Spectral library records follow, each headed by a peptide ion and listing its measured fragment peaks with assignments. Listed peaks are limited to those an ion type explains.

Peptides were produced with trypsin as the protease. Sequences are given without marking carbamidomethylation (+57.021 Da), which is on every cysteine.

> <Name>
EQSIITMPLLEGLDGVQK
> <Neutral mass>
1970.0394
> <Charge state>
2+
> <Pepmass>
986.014
# Mass	rel. int.	label
240.100	363	b2-H2O
258.105	222	b2
327.129	520	b3-H2O
345.137	256	b3
431.265	337	y4
440.211	214	b4-H2O
458.226	99	b4
546.293	176	y5
659.359	142	y6
716.391	305	y7
845.441	180	y8
1150.641	172	y11-H2O
1168.643	1000	y11
1299.708	156	y12
1400.734	488	y13
Conf.: confident, 99%

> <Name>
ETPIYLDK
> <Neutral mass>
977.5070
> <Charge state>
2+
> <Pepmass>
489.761
# Mass	rel. int.	label
70.065	1000	imm(P)
74.060	102	imm(T)
84.045	158	imm(E-H2O)
84.081	290	imm(K-NH3)
86.096	548	imm(L/I)
88.040	46	imm(D)
102.055	94	a1
129.102	283	y1-H2O
130.086	173	y1-NH3
136.076	204	imm(Y)
147.113	256	y1
183.149	417	int. PI-CO
203.102	172	a2
211.145	186	int. PI
213.087	129	b2-H2O
231.097	46	b2
249.160	46	int. IY-CO
262.139	167	y2
277.154	43	int. IY
374.208	93	int. PIY
375.221	132	y3
392.178	54	int. YLD
538.287	385	y4
651.374	105	y5
748.419	189	y6
Conf.: confident, 99%

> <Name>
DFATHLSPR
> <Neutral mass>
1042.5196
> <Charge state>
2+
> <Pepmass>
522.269
# Mass	rel. int.	label
74.060	288	imm(T)
86.096	708	imm(L/I)
88.039	133	a1
110.071	505	imm(H)
120.081	220	imm(F)
173.092	51	int. AT
175.119	229	y1
235.108	1000	a2
239.113	127	int. TH
255.145	114	y2-NH3
263.102	661	b2
272.172	168	y2
310.151	50	int. ATH
334.139	163	b3
359.203	420	y3
472.288	681	y4
609.347	517	y5
710.396	329	y6
781.431	275	y7
Conf.: confident, 99%

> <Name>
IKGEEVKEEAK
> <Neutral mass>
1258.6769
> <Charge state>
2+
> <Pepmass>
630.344
# Mass	rel. int.	label
129.102	1000	y1-H2O
218.146	308	y2
316.110	129	int. GEE
415.179	141	int. GEEV
428.253	97	b4
458.221	109	y4-H2O
476.232	118	y4
557.285	97	b5
604.322	238	y5
703.402	180	y6
832.431	235	y7
913.498	103	b8
1000.476	118	y9-H2O
1018.505	181	y9
1042.537	271	b9
1128.595	141	y10-H2O
1146.604	760	y10
Conf.: confident, 99%

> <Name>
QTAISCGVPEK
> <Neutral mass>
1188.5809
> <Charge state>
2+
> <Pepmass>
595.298
# Mass	rel. int.	label
84.044	92	imm(E-H2O)
84.081	94	imm(K-NH3)
86.096	702	imm(L/I)
101.071	102	a1
129.102	87	y1-H2O
130.086	70	y1-NH3
147.113	220	y1
199.107	69	int. PE-CO
202.118	74	a2
212.102	110	b2-H2O
227.103	184	int. PE
230.114	113	b2
258.145	44	y2-H2O
276.155	79	y2
283.139	75	b3-H2O
305.090	59	int. SCG
355.198	53	y3-H2O
373.208	1000	y3
396.224	52	b4-H2O
397.210	63	b4-NH3
472.279	45	y4
484.240	64	b5-NH3
529.297	67	y5
689.325	84	y6
700.307	89	b7-H2O
776.360	359	y7
799.379	118	b8-H2O
889.442	70	y8
960.483	108	y9
Conf.: confident, 99%